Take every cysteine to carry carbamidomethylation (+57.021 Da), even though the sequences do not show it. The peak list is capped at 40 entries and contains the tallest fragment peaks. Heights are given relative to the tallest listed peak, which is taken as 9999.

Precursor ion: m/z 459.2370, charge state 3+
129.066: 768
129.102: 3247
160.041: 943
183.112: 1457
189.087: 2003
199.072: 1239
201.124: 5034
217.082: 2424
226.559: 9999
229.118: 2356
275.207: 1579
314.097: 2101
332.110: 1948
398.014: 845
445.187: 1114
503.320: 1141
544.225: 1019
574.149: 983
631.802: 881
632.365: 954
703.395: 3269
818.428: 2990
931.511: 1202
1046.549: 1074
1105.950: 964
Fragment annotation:
ion	m/z
y2 +KK	275.207
y4 +DL	503.320
y5 +E	632.365
y6 +A	703.395
y7 +D	818.428
y8 +L	931.511
y9 +D	1046.549
y11 2+ +DT	631.802
b2 +LD	229.118
b4 +TD	445.187
y1-H2O	129.102
a2	201.124
DT-CO internal	189.087
DT-H2O internal	199.072
DT internal	217.082
DTD-H2O internal	314.097
DTD internal	332.110
Ranked matches:
#1 LDTDLDAEDLKK	99%
Chemical formula: C58H98N14O24
Calculated monoisotopic mass: 1374.6878 Da
Precursor error: +1.0 ppm
Explained intensity: 67%
Cleavages seen: 9 of 11
From protein: Pyruvate, phosphate dikinase (SAMN02745226_00613, A0A1M7S7Q3)
Species: Fervidobacterium gondwanense
Precursor neutral mass: 1374.689 Da
Order not shown by the fragments: D9-L10

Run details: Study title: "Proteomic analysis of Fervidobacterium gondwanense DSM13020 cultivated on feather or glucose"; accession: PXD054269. Source species: Fervidobacterium gondwanense DSM 13020. Proteins extracted by bead-beating, short SDS-PAGE migration, single band excised, cysteine alkylation, trypsin digestion; peptides analysed on Orbitrap Exploris 480 in data-dependent mode; spectral counting quantification. Sample details: strain: DSM 13020; genome: CP126501. Proteolytic enzyme: trypsin. The experiment used Orbitrap Exploris 480 as its mass spectrometer.